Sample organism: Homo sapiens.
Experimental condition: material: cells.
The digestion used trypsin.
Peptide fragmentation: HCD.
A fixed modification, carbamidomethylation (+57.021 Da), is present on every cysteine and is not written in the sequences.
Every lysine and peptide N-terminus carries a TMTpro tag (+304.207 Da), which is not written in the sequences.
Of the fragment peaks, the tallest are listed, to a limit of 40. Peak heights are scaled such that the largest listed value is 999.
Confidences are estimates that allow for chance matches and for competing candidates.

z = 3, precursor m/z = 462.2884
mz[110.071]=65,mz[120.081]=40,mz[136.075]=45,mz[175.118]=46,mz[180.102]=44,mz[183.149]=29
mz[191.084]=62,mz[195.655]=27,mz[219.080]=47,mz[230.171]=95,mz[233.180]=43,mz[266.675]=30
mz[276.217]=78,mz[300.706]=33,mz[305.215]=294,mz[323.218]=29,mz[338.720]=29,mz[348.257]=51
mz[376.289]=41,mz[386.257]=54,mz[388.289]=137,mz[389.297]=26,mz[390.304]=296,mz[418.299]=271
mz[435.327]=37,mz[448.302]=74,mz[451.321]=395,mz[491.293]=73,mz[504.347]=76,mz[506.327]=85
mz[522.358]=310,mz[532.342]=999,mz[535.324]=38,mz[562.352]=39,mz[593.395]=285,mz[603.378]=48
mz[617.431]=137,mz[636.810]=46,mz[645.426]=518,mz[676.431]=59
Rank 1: LNIM[Oxidation]AAK (high)
Molecular formula: C49[13C]14H111N11[15N]4O16S; Monoisotopic mass: 1383.8405 Da; Precursor mass error: +2.1 ppm; Intensity explained: 73%; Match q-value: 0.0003; From protein: Catenin alpha-1 (CTNNA1, P35221)
Labelled peaks:
mz[110.071]=65 "none",mz[120.081]=40 "none",mz[136.075]=45 "none",mz[175.118]=46 "none",mz[180.102]=44 "none",mz[183.149]=29 "none"
mz[191.084]=62 "internal M[Oxidation]A-28",mz[195.655]=27 "none",mz[219.080]=47 "internal M[Oxidation]A",mz[230.171]=95 "none",mz[233.180]=43 "none",mz[266.675]=30 "none"
mz[276.217]=78 "none",mz[300.706]=33 "none",mz[305.215]=294 "whole tag",mz[323.218]=29 "none",mz[338.720]=29 "none",mz[348.257]=51 "none"
mz[376.289]=41 "none",mz[386.257]=54 "none",mz[388.289]=137 "none",mz[389.297]=26 "none",mz[390.304]=296 "a1",mz[418.299]=271 "b1"
mz[435.327]=37 "none",mz[448.302]=74 "none",mz[451.321]=395 "y1",mz[491.293]=73 "none",mz[504.347]=76 "a2",mz[506.327]=85 "none"
mz[522.358]=310 "y2",mz[532.342]=999 "b2",mz[535.324]=38 "none",mz[562.352]=39 "none",mz[593.395]=285 "y3",mz[603.378]=48 "none"
mz[617.431]=137 "a3",mz[636.810]=46 "none",mz[645.426]=518 "b3",mz[676.431]=59 "y4-64"